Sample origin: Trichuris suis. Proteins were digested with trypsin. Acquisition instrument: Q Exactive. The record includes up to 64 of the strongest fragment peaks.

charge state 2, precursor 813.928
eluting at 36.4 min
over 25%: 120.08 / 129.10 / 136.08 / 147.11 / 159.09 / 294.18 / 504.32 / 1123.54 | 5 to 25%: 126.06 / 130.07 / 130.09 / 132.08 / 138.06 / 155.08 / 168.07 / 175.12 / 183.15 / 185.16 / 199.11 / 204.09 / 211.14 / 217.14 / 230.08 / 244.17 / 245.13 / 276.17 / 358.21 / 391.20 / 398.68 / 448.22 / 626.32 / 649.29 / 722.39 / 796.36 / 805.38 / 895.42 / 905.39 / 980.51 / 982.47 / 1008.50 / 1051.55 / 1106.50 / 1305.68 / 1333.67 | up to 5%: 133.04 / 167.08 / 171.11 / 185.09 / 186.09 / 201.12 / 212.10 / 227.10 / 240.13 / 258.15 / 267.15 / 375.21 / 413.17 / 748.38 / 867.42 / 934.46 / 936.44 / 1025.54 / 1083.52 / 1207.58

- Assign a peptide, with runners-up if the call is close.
  RGFC[+57.0215]QFVLDPIFK [very high, 99%]

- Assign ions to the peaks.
  120.08 immonium F, 129.10 y1-H2O, 130.09 y1-NH3, 133.04 immonium C(cam), 147.11 y1, 183.15 internal-PI-CO, 211.14 internal-PI, 276.17 y2-H2O, 294.18 y2, 358.21 internal-PIF, 398.68 b6 2+, 448.22 b7 2+, 504.32 y4, 649.29 b5, 796.36 b6, 895.42 b7, 980.51 a8, 1008.50 b8, 1106.50 b9-NH3, 1123.54 b9, 1305.68 a11, 1333.67 b11

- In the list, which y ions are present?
  y1, y2 and y4.